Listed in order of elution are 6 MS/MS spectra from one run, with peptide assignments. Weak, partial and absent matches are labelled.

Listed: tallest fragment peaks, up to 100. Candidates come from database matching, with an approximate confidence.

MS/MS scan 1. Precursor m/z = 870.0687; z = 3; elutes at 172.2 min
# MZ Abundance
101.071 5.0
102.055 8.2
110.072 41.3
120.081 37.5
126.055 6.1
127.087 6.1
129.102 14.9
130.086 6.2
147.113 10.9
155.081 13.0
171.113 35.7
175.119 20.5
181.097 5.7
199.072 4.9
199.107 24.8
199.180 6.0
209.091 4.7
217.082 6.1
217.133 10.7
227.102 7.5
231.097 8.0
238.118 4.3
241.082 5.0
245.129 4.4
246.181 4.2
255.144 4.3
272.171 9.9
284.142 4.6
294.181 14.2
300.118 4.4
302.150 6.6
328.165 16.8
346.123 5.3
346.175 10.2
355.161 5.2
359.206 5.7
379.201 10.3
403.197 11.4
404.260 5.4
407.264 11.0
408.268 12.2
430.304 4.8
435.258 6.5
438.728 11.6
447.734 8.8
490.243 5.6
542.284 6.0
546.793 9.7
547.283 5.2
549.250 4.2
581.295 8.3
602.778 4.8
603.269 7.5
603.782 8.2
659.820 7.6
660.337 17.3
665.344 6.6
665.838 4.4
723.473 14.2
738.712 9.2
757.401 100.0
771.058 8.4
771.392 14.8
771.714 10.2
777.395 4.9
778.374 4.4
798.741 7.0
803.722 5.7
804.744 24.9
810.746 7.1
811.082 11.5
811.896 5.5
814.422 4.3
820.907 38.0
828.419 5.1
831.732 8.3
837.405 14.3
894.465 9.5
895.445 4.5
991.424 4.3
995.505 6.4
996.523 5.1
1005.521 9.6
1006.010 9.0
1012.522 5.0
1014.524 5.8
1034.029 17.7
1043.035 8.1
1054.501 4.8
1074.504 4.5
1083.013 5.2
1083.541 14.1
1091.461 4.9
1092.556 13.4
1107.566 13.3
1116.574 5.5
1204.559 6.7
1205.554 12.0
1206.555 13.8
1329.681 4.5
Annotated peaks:
* 110.072 = Imm-H
* 120.081 = Imm-F
* 127.087 = internal GP-CO
* 155.081 = internal GP
* 171.113 = a2
* 175.119 = y1
* 181.097 = b2-H2O
* 199.107 = b2
* 217.133 = internal PF-CO
* 245.129 = internal PF
* 255.144 = y2-NH3
* 272.171 = y2
* 302.150 = internal PFG
* 328.165 = b3-H2O
* 346.175 = b3
* 359.206 = y3
* 379.201 = y7++
* 403.197 = b4
* 438.728 = y8-H2O++
* 447.734 = y8++
* 490.243 = y4
* 542.284 = b11-H3PO4++
* 581.295 = y11-H3PO4++
* 665.344 = y13-H3PO4++
* 757.401 = y7
* 837.405 = precursor-H3PO4+++
* 894.465 = y8
* 995.505 = y9
* 1012.522 = b10-H3PO4
* 1054.501 = y20-H3PO4++
* 1083.013 = y21-H3PO4++
* 1092.556 = y10
* 1205.554 = y22++
* 1329.681 = y13-H3PO4
Call: TPFGPLSSRS[+79.9663]APAS[+79.9663]PTHPGLMSPR
Chance of being right: 55%
Other possibilities: TPFGPLSS[+79.9663]RSAPAS[+79.9663]PTHPGLMSPR (prob. 20%); TPFGPLS[+79.9663]SRSAPAS[+79.9663]PTHPGLMSPR (prob. 20%)
The fragments leave the site open.
From protein: Forkhead box protein K1 (FOXK1, P85037) | Measured neutral mass: 2607.184 Da

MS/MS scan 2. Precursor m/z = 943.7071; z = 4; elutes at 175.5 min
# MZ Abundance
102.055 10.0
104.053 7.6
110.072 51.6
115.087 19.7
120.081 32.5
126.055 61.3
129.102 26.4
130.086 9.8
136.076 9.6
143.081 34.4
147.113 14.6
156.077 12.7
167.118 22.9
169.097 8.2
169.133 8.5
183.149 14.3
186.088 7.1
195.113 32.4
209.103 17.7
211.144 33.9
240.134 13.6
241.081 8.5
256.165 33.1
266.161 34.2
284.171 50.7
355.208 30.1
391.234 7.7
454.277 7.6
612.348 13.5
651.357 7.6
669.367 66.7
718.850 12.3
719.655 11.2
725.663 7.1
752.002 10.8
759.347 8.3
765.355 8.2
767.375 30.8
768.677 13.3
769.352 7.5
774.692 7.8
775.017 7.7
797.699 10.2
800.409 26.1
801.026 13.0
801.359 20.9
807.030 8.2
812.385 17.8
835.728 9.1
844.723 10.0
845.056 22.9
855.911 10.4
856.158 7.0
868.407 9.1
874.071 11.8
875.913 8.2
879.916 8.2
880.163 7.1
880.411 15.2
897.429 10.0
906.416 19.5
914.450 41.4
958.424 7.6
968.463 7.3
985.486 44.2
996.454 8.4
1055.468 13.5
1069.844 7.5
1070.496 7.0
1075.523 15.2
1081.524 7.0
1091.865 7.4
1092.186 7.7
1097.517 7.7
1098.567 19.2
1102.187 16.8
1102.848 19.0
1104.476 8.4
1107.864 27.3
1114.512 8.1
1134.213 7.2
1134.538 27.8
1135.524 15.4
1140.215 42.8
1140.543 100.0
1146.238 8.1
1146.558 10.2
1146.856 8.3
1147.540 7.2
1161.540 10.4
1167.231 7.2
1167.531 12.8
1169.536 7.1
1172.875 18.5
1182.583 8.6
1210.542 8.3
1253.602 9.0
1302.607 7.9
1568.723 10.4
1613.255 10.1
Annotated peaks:
* 102.055 = Imm-E
* 104.053 = Imm-M
* 110.072 = Imm-H
* 115.087 = a2
* 120.081 = Imm-F
* 129.102 = y1-H2O
* 130.086 = y1-NH3
* 136.076 = Imm-Y
* 143.081 = b2
* 147.113 = y1
* 167.118 = internal PP-CO
* 183.149 = internal IP-CO
* 186.088 = internal AN
* 195.113 = internal PP
* 209.103 = internal AH
* 211.144 = internal IP
* 256.165 = b3
* 266.161 = y2-H2O
* 284.171 = y2
* 355.208 = y3
* 391.234 = internal PPPV
* 454.277 = y4
* 612.348 = y6
* 651.357 = y7-H2O
* 669.367 = y7
* 767.375 = y15++
* 800.409 = y8
* 879.916 = y32++++
* 880.163 = y32++++ 13C
* 880.411 = y32++++ 13C2
* 897.429 = y9-NH3
* 914.450 = y9
* 968.463 = y10-NH3
* 985.486 = y10
* 1098.567 = y11
* 1172.875 = y32+++
* 1613.255 = y29++
Call: AAIPPPVYEEQDRPRS[+79.9663]PTGPSNSFLANMGGTVAHK
Chance of being right: 80%
Other possibilities: AAIPPPVYEEQDRPRSPT[+79.9663]GPSNSFLANMGGTVAHK (prob. 10%)
The fragments leave the site open.
From protein: Splicing factor 45 (RBM17, Q96I25) | Measured neutral mass: 3770.799 Da

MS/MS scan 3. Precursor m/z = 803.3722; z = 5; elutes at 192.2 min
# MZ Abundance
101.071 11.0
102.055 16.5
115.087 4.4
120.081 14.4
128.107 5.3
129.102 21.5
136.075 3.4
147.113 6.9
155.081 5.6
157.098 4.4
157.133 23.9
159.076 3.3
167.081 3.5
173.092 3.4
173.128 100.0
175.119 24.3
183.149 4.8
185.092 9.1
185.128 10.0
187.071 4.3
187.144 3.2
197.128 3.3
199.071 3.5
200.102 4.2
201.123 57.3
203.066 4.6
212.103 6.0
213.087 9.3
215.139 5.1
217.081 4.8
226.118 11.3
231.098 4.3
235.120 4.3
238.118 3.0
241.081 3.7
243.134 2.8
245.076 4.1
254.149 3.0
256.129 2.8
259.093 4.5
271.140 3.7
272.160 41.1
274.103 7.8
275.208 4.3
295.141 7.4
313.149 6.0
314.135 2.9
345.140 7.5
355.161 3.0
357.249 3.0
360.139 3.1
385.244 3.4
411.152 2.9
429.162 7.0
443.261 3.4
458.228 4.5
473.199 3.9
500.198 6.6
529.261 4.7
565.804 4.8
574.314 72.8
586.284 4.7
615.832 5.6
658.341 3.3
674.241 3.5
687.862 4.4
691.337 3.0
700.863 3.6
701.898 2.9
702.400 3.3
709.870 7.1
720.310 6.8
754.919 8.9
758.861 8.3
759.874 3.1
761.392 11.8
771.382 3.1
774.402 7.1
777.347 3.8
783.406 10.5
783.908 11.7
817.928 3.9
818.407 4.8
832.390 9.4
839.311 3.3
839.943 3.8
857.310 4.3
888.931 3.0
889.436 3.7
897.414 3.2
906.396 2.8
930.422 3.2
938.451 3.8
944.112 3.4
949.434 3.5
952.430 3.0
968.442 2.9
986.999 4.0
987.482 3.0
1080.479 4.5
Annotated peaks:
* 101.071 = Imm-Q
* 120.081 = Imm-F
* 136.075 = Imm-Y
* 155.081 = internal PG
* 157.133 = internal AI-CO
* 159.076 = internal GT
* 173.128 = a2
* 175.119 = y1
* 185.128 = internal AI
* 187.071 = internal DA
* 187.144 = internal TL-CO
* 197.128 = internal TL-H2O
* 200.102 = internal AQ
* 201.123 = b2
* 203.066 = internal SD
* 212.103 = internal PGG
* 215.139 = internal TL
* 235.120 = internal PH
* 254.149 = b3-H2O
* 271.140 = internal AAQ
* 272.160 = b3
* 274.103 = internal SDA
* 313.149 = internal PGGT
* 345.140 = internal SDAA
* 357.249 = a4
* 385.244 = b4
* 565.804 = y10-NH3++
* 574.314 = y10++
* 615.832 = y11-H3PO4++
* 658.341 = b7
* 709.870 = y13-H3PO4++
* 758.861 = y13++
* 783.406 = y14-H3PO4++
* 783.908 = y14-H3PO4++ 13C
* 832.390 = y14++
* 839.943 = y15-H3PO4++
* 888.931 = y15++
* 889.436 = y15++ 13C
* 987.482 = y18-H2O++
Call: TVAISDAAQLPHDYC[+57.0215]TT[+79.9663]PGGTLFSTT[+79.9663]PGGTRIIYDR
Chance of being right: 40%
Other possibilities: TVAISDAAQLPHDYC[+57.0215]TTPGGT[+79.9663]LFSTT[+79.9663]PGGTRIIYDR (prob. 15%); TVAISDAAQLPHDYC[+57.0215]T[+79.9663]TPGGTLFSTT[+79.9663]PGGTRIIYDR (prob. 15%); TVAIS[+79.9663]DAAQLPHDYC[+57.0215]TTPGGTLFSTT[+79.9663]PGGTRIIYDR (prob. 10%)
The fragments leave the site open.
Measured neutral mass: 4011.825 Da

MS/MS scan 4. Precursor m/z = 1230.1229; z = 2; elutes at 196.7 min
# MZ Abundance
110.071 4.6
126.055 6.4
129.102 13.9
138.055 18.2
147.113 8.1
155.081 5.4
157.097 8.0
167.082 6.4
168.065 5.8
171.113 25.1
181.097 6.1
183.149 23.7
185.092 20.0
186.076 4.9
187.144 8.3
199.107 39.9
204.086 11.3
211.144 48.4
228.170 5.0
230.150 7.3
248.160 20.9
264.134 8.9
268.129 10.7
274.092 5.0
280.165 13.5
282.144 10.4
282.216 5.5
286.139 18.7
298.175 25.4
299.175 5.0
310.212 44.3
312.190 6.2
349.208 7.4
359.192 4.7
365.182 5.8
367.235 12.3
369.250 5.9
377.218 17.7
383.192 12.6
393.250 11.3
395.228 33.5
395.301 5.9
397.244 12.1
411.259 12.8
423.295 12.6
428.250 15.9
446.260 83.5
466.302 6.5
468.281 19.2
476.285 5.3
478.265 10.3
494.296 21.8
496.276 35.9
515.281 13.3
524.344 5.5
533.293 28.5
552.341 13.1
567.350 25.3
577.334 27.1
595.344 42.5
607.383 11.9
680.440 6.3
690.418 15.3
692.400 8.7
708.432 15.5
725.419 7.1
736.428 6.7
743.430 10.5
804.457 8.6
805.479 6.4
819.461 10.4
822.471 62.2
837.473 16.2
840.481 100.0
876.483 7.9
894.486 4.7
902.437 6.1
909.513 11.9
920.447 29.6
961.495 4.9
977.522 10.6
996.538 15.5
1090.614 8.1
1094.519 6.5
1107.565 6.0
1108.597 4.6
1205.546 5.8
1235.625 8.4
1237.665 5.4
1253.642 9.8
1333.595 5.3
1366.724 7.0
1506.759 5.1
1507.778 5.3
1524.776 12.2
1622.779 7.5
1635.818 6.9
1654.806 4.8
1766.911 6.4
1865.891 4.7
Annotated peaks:
* 129.102 = y1-H2O
* 147.113 = y1
* 157.097 = internal PS-CO
* 167.082 = internal PS-H2O
* 171.113 = a2
* 181.097 = b2-H2O
* 183.149 = internal PL-CO
* 185.092 = internal PS
* 199.107 = b2
* 211.144 = internal PL
* 230.150 = y2-H2O
* 248.160 = y2
* 264.134 = internal PSP-H2O
* 268.129 = b3-H2O
* 280.165 = internal SPL-H2O
* 282.144 = internal PSP
* 286.139 = b3
* 298.175 = internal SPL
* 310.212 = internal PLV
* 349.208 = y3
* 365.182 = b4-H2O
* 383.192 = b4
* 395.228 = internal PSPL
* 397.244 = internal SPLV
* 423.295 = internal PLVL
* 428.250 = y4-H2O
* 446.260 = y4
* 468.281 = a5
* 478.265 = b5-H2O
* 494.296 = internal PSPLV
* 496.276 = b5
* 515.281 = y5-H2O
* 533.293 = y5
* 552.341 = internal PLVLE
* 567.350 = a6
* 577.334 = b6-H2O
* 595.344 = b6
* 607.383 = internal PSPLVL
* 690.418 = b7-H2O
* 708.432 = b7
* 725.419 = y7-H2O
* 743.430 = y7
* 819.461 = b8-H2O
* 822.471 = y8-H2O
* 837.473 = b8
* 840.481 = y8
* 876.483 = b9-H2O
* 894.486 = b9
* 977.522 = b10-H2O
* 996.538 = y10-H3PO4
* 1090.614 = b11-H2O
* 1094.519 = y10
* 1205.546 = y11-NH3
* 1237.665 = b12
* 1253.642 = y12-H3PO4
* 1333.595 = y12-H2O
* 1366.724 = y13-H3PO4
* 1524.776 = y15-H3PO4
* 1622.779 = y15
* 1766.911 = y17-H3PO4
Call: TPSPLVLEGTIEQSS[+79.9663]PPLSPTTK
Chance of being right: 55%
Other possibilities: TPSPLVLEGTIEQSSPPLS[+79.9663]PTTK (prob. 35%); TPSPLVLEGTIEQS[+79.9663]SPPLSPTTK (prob. 5%)
The fragments leave the site open.
From protein: Lymphocyte-specific protein 1 (LSP1, P33241) | Measured neutral mass: 2458.231 Da

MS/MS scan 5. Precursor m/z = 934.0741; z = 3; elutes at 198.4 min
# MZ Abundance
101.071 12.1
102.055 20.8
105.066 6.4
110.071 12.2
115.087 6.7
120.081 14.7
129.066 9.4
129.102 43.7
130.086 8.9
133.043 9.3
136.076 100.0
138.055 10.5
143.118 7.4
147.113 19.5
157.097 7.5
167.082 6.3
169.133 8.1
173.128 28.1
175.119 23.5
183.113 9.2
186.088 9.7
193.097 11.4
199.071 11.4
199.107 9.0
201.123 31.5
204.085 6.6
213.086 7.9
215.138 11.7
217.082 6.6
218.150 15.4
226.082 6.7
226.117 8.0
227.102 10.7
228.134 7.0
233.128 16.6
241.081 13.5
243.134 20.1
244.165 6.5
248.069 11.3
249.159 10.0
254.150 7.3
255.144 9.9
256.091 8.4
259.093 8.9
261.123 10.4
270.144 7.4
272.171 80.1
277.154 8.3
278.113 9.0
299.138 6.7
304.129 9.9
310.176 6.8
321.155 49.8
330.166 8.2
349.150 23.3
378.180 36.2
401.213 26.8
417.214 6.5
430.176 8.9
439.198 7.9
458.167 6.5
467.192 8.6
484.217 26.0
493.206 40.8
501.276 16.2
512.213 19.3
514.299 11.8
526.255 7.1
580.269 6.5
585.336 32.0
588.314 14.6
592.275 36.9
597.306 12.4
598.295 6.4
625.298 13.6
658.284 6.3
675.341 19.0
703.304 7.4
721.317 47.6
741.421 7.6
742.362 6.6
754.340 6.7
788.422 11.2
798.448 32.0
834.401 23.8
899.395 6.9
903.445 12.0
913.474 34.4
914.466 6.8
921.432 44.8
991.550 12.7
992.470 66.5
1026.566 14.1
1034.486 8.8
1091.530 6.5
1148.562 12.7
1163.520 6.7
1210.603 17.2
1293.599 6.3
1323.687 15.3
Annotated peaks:
* 101.071 = a2
* 102.055 = Imm-E
* 129.066 = b2
* 129.102 = y1-H2O
* 130.086 = y1-NH3
* 133.043 = Imm-C(cam)
* 136.076 = Imm-Y
* 147.113 = y1
* 186.088 = b3
* 201.123 = y2-NH3
* 218.150 = y2
* 228.134 = internal GVA
* 278.113 = internal GGY
* 321.155 = a4
* 330.166 = internal DTL
* 349.150 = b4
* 378.180 = y3
* 484.217 = a5
* 493.206 = y4
* 512.213 = b5
* 592.275 = y5
* 597.306 = a6
* 625.298 = b6
* 658.284 = y12++
* 703.304 = y6-H2O
* 721.317 = y6
* 754.340 = b7
* 834.401 = y7
* 921.432 = y8
* 992.470 = y9
* 1091.530 = y10
* 1148.562 = y11
Call: AGGYYLEEDTLSEGS[+79.9663]GVASLEVDC[+57.0215]AK
Chance of being right: 50%
Other possibilities: AGGYYLEEDTLS[+79.9663]EGSGVASLEVDC[+57.0215]AK (prob. 40%); AGGYYLEEDT[+79.9663]LSEGSGVASLEVDC[+57.0215]AK (prob. 10%)
The fragments leave the site open.
From protein: Rho GTPase-activating protein 30 (ARHGAP30, Q7Z6I6) | Measured neutral mass: 2799.200 Da

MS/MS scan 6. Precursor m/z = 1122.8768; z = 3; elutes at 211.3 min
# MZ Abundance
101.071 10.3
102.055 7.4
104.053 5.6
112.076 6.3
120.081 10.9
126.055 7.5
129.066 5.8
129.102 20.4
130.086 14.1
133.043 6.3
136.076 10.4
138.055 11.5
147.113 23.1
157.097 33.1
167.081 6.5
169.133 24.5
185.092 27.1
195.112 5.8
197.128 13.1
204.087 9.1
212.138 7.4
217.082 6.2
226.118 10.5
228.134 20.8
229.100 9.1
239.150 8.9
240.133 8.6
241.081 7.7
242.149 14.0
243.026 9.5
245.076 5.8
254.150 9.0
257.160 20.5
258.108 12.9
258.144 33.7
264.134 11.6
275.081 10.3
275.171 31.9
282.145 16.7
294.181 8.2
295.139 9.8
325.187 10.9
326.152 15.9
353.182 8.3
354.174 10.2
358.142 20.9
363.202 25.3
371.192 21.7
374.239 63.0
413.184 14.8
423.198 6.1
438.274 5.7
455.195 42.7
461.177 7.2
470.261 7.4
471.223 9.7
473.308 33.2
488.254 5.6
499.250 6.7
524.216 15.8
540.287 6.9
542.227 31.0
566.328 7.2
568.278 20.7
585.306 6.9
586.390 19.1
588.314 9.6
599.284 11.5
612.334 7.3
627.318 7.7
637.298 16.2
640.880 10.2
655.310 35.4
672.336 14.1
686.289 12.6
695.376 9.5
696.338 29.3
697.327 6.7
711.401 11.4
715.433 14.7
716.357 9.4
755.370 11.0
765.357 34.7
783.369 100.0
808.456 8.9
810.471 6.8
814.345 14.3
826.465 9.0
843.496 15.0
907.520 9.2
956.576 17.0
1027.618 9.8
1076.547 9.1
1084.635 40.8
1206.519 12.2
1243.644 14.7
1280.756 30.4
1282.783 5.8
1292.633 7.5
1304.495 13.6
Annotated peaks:
* 101.071 = Imm-Q
* 102.055 = Imm-E
* 104.053 = Imm-M
* 129.066 = internal GA
* 129.102 = y1-H2O
* 130.086 = y1-NH3
* 133.043 = Imm-C(cam)
* 147.113 = y1
* 157.097 = a2
* 167.081 = b2-H2O
* 169.133 = internal PV-CO
* 185.092 = b2
* 195.112 = internal PP
* 197.128 = internal PV
* 217.082 = internal SE
* 226.118 = internal QP
* 228.134 = internal VQ
* 229.100 = internal PM
* 242.149 = internal LQ
* 254.150 = a3
* 257.160 = y2-H2O
* 258.108 = internal QE
* 258.144 = y2-NH3
* 264.134 = b3-H2O
* 275.081 = internal C[+57.0215]N
* 275.171 = y2
* 282.145 = b3
* 294.181 = internal PPV
* 325.187 = internal PVGA
* 326.152 = internal PPM
* 353.182 = internal ELQ-H2O
* 354.174 = internal PQQ
* 358.142 = internal PME
* 371.192 = internal ELQ
* 374.239 = y3
* 413.184 = b4
* 438.274 = internal PVGAL
* 455.195 = internal PPME
* 461.177 = internal PPVS[+79.9663]
* 470.261 = internal QELV
* 471.223 = internal PMEL
* 473.308 = y4
* 524.216 = b5-H2O
* 542.227 = b5
* 566.328 = internal PVGALQ
* 568.278 = internal PPMEL
* 586.390 = y5
* 599.284 = internal PMELQ
* 627.318 = a6
* 637.298 = b6-H2O
* 640.880 = y12++
* 655.310 = b6
* 686.289 = internal PPVS[+79.9663]PQ
* 696.338 = internal PPMELQ
* 715.433 = y6
* 755.370 = a7
* 765.357 = b7-H2O
* 783.369 = b7
* 826.465 = y7-NH3
* 843.496 = y7
* 956.576 = y8
* 1027.618 = y9
* 1076.547 = b10
* 1084.635 = y10
* 1243.644 = y23-H3PO4++
* 1280.756 = y12
* 1292.633 = y23++
Call: SPPMELQPPVS[+79.9663]PQQSEC[+57.0215]NPVGALQELVVQK
Chance of being right: 80%
Other possibilities: SPPMELQPPVSPQQS[+79.9663]EC[+57.0215]NPVGALQELVVQK (prob. 20%)
The fragments leave the site open.
From protein: RISC-loading complex subunit TARBP2 (TARBP2, Q15633) | Measured neutral mass: 3365.609 Da

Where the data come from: This sample is of Homo sapiens origin. The sample: health: multiple myeloma; strain: AMO-1; extract: phosphopeptide enrichment (Fe3+-IMAC). Digestion protease: trypsin. Instrument and fragmentation method: Q Exactive Plus, HCD.